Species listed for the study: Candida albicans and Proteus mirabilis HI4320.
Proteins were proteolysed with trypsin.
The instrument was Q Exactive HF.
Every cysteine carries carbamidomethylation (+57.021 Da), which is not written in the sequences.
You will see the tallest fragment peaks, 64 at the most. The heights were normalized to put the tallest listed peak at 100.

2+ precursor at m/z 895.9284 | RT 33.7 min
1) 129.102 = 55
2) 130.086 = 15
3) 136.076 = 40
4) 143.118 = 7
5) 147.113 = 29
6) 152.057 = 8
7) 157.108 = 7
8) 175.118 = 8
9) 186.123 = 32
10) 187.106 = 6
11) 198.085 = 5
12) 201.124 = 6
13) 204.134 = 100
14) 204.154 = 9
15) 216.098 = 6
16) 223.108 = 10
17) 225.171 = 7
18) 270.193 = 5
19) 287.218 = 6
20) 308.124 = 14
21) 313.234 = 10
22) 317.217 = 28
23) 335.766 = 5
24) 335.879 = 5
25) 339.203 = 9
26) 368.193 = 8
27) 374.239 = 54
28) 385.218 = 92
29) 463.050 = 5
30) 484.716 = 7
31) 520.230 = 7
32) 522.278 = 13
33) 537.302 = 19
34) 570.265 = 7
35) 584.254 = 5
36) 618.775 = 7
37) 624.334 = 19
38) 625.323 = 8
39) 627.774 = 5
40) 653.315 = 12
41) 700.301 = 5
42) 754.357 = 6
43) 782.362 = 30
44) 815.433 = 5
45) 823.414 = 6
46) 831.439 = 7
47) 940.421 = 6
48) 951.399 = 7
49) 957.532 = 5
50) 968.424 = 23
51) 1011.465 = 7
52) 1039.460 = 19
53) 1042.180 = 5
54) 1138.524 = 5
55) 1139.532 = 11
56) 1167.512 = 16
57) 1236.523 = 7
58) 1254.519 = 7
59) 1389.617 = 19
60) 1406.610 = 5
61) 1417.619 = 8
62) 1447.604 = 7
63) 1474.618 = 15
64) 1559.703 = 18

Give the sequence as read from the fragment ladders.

For precursor m/z 895.9284 and charge 2+: neutral mass 1789.842 Da.

y series read C-terminus first; origin at water plus a proton (19.018):
y1 147.113: +128.095 = K
y2 204.134: +57.021 = G
y3 317.217: +113.083 = L/I
y4 374.239: +57.022 = G
y5 537.302: +163.063 = Y
y6 624.334: +87.032 = S
y? 1138.524: +514.190 = residues not identified by this step
Gap from the last y ion to MH+: 652.33 = residues not identified by this step

Here is the b series, read from the N-terminus and starting from a proton (1.007):
b2 270.193: +269.186 = a gap, perhaps L/I + R
b3 385.218: +115.025 = D
b4 522.278: +137.060 = H
b5 653.315: +131.037 = M
b6 782.362: +129.047 = E
b? 968.424: +186.062 = a gap, perhaps W, or A + D, or E + G
b? 1039.460: +71.036 = A
b? 1167.512: +128.052 = Q
b? 1417.619: +250.107 = a gap, perhaps S + Y

Reading, N- to C-terminus: <269.186>DHME<186.062>AQSYGLGK (unresolved stretches are given as masses). Each L may be isoleucine.

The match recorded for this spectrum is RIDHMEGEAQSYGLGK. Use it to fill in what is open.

269.186 = RI (calculated 269.185)
186.062 = GE (calculated 186.064)
The whole peptide comes to 1789.842 Da, against 1789.842 measured.

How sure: 99%
Identified fragments: 129.102 = y1-18 | 130.086 = y1-17 | 136.076 = Imm-Y | 147.113 = y1 | 186.123 = y2-18 | 187.106 = y2-17 | 198.085 = int QS-18 | 204.134 = y2 | 216.098 = int QS | 270.193 = b2 | 308.124 = int SYG | 317.217 = y3 | 368.193 = b3-17 | 374.239 = y4 | 385.218 = b3 | 484.716 = b8(2+) | 520.230 = b9(2+) | 522.278 = b4 | 537.302 = y5 | 584.254 = b10(2+) | 618.775 = b11-18(2+) | 624.334 = y6 | 625.323 = a5 | 627.774 = b11(2+) | 653.315 = b5 | 700.301 = b12-18(2+) | 782.362 = b6 | 951.399 = b8-17 | 968.424 = b8 | 1011.465 = a9 | 1039.460 = b9 | 1138.524 = y11 | 1167.512 = b10 | 1236.523 = b11-18 | 1389.617 = y13-17 | 1417.619 = b12 | 1474.618 = b13